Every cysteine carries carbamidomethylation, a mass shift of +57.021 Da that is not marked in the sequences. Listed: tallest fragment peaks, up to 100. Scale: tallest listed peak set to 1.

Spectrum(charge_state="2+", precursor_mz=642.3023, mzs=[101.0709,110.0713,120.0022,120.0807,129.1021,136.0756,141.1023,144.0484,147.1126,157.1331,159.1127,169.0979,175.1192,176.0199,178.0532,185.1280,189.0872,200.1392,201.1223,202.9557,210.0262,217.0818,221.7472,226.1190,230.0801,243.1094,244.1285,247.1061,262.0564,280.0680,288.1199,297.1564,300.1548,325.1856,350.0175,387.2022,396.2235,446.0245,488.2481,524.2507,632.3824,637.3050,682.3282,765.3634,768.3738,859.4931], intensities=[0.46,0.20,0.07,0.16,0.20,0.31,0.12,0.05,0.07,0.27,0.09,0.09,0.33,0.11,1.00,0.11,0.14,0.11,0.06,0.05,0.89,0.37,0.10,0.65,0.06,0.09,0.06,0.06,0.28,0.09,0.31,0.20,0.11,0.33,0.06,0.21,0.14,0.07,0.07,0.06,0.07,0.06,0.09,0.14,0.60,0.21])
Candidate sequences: {"SEALDPFHPDR": "fairly confident, 95%"}
Modified residues: none
Chemical formula: C56H82N16O19
Calculated monoisotopic mass: 1282.5942 Da
Mass error: -3.2 ppm
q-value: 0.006
Observed mass: 1282.590 Da
Residues whose order the peaks leave open: S1-E2, L4-D5, P6-F7, P9-D10
Assignments: immonium H 110.0713; immonium F 120.0807; y(1) 175.1192; a(2) 189.0872; b(2) 217.0818; b(3) 288.1199; internal ALD 300.1548; y(3) 387.2022; y(4) 524.2507; y(6) 768.3738

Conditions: Enzyme used for proteolysis: trypsin. Measured on Orbitrap Fusion. The software merged each recognised isotope cluster into one peak at charge 1.